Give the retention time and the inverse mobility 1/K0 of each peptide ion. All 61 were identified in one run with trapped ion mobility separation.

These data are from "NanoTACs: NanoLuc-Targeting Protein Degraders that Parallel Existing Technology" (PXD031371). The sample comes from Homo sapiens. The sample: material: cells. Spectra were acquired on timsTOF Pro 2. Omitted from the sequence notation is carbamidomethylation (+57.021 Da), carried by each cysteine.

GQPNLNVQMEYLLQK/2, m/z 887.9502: 91.7 min, 1/K0 1.081
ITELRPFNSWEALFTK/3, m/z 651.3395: 102.3 min, 1/K0 0.835
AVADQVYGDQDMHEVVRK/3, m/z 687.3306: 52.8 min, 1/K0 0.892
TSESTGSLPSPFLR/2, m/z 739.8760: 76.0 min, 1/K0 0.967
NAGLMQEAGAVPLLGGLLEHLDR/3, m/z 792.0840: 112.3 min, 1/K0 1.047
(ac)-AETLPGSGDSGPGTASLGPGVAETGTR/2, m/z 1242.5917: 85.7 min, 1/K0 1.236
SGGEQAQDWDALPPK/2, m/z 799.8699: 63.4 min, 1/K0 1.001
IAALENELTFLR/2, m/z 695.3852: 97.0 min, 1/K0 0.969
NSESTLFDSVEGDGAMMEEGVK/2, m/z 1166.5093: 95.4 min, 1/K0 1.212
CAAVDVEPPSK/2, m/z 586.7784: 43.4 min, 1/K0 0.858
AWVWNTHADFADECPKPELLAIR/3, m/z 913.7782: 96.0 min, 1/K0 1.017
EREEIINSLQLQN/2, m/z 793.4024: 75.2 min, 1/K0 1.012
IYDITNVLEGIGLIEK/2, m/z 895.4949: 113.0 min, 1/K0 1.093
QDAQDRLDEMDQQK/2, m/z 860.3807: 44.5 min, 1/K0 1.011
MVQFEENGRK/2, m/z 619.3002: 33.7 min, 1/K0 0.901
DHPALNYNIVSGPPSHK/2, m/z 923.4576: 57.5 min, 1/K0 1.125
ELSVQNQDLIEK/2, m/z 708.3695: 61.7 min, 1/K0 0.971
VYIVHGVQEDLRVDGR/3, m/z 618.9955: 63.8 min, 1/K0 0.887
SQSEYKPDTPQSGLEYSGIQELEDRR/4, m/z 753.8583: 75.7 min, 1/K0 0.922
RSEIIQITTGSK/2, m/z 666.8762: 46.6 min, 1/K0 0.932
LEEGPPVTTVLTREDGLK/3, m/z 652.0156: 77.8 min, 1/K0 0.838
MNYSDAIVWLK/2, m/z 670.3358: 95.2 min, 1/K0 0.961
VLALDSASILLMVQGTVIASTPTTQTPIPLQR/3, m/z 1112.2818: 118.5 min, 1/K0 1.290
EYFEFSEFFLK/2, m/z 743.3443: 109.0 min, 1/K0 1.000
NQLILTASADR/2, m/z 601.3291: 54.7 min, 1/K0 0.901
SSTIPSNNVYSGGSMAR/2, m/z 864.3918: 54.9 min, 1/K0 1.048
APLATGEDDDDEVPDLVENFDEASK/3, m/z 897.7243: 98.6 min, 1/K0 1.016
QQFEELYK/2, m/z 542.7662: 54.9 min, 1/K0 0.877
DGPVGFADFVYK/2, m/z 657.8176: 93.7 min, 1/K0 0.944
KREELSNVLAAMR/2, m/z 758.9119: 62.1 min, 1/K0 0.999
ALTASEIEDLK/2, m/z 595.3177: 68.2 min, 1/K0 0.905
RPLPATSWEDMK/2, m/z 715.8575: 58.9 min, 1/K0 0.982
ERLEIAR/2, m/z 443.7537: 17.5 min, 1/K0 0.784
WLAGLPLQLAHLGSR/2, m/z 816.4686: 99.5 min, 1/K0 1.153
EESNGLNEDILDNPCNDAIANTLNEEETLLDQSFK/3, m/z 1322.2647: 115.7 min, 1/K0 1.183
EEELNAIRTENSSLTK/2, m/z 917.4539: 54.8 min, 1/K0 1.085
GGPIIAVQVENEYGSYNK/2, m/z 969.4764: 82.6 min, 1/K0 1.112
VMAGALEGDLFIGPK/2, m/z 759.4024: 92.5 min, 1/K0 1.032
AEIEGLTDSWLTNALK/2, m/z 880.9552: 104.3 min, 1/K0 1.097
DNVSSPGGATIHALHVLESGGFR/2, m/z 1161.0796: 92.4 min, 1/K0 1.257
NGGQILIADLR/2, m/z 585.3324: 74.3 min, 1/K0 0.903
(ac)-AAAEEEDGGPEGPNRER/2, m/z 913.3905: 41.2 min, 1/K0 1.088
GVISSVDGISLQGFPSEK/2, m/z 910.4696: 94.3 min, 1/K0 1.089
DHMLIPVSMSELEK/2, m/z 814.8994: 89.7 min, 1/K0 1.037
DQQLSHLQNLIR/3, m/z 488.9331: 72.5 min, 1/K0 0.796
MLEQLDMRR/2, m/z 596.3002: 52.2 min, 1/K0 0.911
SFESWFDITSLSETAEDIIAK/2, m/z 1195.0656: 117.8 min, 1/K0 1.256
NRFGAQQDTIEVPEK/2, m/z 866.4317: 52.5 min, 1/K0 1.057
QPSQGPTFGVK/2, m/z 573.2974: 43.6 min, 1/K0 0.834
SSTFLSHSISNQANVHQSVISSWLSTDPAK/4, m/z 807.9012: 91.5 min, 1/K0 1.004
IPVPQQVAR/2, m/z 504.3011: 47.6 min, 1/K0 0.829
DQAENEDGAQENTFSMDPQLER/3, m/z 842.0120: 77.3 min, 1/K0 0.914
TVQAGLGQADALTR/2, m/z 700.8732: 59.0 min, 1/K0 0.975
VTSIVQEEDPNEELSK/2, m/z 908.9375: 63.3 min, 1/K0 1.070
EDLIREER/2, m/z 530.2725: 35.3 min, 1/K0 0.854
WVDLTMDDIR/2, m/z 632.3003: 89.0 min, 1/K0 0.933
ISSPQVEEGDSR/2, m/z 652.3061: 39.1 min, 1/K0 0.905
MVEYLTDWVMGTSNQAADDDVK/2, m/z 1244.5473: 102.3 min, 1/K0 1.272
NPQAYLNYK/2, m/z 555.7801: 51.4 min, 1/K0 0.868
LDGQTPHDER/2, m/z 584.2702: 11.6 min, 1/K0 0.865
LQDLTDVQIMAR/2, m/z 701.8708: 79.9 min, 1/K0 0.966